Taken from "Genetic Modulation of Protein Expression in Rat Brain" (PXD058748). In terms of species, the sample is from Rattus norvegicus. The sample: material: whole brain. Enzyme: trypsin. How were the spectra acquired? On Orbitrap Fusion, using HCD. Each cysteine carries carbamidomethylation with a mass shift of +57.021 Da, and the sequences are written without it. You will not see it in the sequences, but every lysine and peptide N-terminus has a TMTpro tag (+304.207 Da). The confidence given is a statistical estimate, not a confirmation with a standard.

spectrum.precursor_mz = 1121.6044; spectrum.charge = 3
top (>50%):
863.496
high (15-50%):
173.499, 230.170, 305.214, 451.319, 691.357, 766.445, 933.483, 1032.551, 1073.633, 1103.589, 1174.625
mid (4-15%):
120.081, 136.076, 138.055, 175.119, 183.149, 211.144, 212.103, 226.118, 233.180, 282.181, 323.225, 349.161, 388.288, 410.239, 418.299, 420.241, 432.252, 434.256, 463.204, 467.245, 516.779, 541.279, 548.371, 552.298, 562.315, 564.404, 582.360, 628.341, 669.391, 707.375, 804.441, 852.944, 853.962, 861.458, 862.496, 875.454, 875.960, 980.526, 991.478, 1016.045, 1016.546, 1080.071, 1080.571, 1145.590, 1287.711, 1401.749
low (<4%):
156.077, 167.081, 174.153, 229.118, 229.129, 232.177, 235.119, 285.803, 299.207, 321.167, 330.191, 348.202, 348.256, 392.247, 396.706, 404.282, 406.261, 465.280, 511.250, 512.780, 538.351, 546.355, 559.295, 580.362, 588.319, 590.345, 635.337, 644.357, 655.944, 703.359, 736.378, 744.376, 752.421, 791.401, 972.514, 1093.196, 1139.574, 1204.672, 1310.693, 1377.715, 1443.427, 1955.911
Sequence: EQELEVAAINPNHPLAQMPLPPSMK - 0.99
Precursor error: -3.3 ppm
Explained intensity: 61%
From protein: Regulatory associated protein of MTOR, complex 1 (Rptor, D3ZDU2)
Residues: 232-256
Protein's organism: Rattus norvegicus
Measured neutral mass: 3361.791 Da
Matched peaks:
ion	m/z
y5	863.496
y1	451.319
b5	933.483
y7	1073.633
b8	1174.625
y4	766.445
cleaved tag	305.214
b3	691.357
b7	1103.589
b6	1032.551
b4	804.441
b1	434.256
b17²⁺ iso1	1080.571
b9	1287.711
y5²⁺	432.252
internal-PLAQ	410.239
internal-PNH	349.161
y3	669.391
internal-PL	211.144
b16²⁺ iso1	1016.546
internal-PL-CO	183.149
b15²⁺	980.526
b10	1401.749
b2	562.315
internal-PLAQM	541.279
b13²⁺ iso1	875.960
internal-NP	212.103
b18²⁺	1145.590
internal-PLA	282.181
y2	582.360
b17²⁺	1080.071
b16²⁺	1016.045
internal-NPNH	463.204
b13²⁺	875.454
y8	1204.672
a1	406.261
internal-HP	235.119
internal-PNHPL	559.295
internal-EV	229.118
internal-HPL	348.202